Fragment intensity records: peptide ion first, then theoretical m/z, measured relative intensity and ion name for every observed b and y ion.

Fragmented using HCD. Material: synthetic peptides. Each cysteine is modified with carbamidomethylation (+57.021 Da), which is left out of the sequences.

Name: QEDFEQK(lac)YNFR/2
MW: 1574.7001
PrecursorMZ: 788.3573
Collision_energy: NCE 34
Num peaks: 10
175.119 100 y1
258.108 24 b2
322.187 13 y2
436.230 33 y3
599.294 51 y4
799.410 48 y5
927.468 68 y6
1056.511 53 y7
1203.579 34 y8
1318.606 46 y9

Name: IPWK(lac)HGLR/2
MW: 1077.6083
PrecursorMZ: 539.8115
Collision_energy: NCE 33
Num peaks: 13
175.119 12 y1
211.144 5 b2
288.203 2 y2
341.703 1 y5^2
345.224 8 y3
434.743 13 y6^2
482.283 25 y4
483.269 100 y7^2
597.340 1 b4
682.399 27 y5
791.420 2 b6
868.479 34 y6
965.532 17 y7

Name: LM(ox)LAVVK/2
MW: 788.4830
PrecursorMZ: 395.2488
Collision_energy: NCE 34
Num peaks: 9
147.113 100 y1
246.181 87 y2
261.127 76 b2
345.250 22 y3
374.211 23 b3
416.287 36 y4
445.248 12 b4
529.371 57 y5
676.406 30 y6